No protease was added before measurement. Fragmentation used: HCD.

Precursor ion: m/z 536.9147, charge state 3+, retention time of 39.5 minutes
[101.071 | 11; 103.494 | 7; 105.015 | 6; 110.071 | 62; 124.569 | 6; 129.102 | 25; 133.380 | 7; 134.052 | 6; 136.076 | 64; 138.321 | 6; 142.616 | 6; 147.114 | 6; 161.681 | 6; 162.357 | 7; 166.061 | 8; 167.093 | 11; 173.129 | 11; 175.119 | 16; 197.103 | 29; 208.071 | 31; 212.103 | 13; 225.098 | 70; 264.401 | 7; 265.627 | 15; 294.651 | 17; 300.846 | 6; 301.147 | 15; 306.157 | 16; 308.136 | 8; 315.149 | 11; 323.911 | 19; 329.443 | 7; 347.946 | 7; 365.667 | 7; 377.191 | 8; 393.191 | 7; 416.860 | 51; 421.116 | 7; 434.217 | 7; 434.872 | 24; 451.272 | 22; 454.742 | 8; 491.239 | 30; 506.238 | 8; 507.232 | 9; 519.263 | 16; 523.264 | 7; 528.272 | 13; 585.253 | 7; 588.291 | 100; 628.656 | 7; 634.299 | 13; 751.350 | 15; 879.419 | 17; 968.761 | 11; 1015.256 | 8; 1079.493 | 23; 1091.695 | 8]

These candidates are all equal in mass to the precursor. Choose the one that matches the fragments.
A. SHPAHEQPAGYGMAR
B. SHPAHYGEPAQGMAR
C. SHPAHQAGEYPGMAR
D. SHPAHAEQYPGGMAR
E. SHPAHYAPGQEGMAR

SHPAHAEQYPGGMAR, candidate D. b and y ions matched to peaks: 7 for A, 7 for B, 7 for C, 14 for D and 7 for E.

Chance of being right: 0.99
Interpreted peaks: 175.119 -> y1, 377.191 -> y3, 434.217 -> y4, 491.239 -> y5, 588.291 -> y6, 294.651 -> y6++, 751.350 -> y7, 879.419 -> y8, 1079.493 -> y10, 225.098 -> b2, 393.191 -> b4, 265.627 -> b5++, 301.147 -> b6++, 365.667 -> b7++, 197.103 -> a2, 212.103 -> internal PGG, 306.157 -> internal HPA, 506.238 -> internal PAHAE, 634.299 -> internal PAHAEQ, 101.071 -> imm Q, 110.071 -> imm H, 136.076 -> imm Y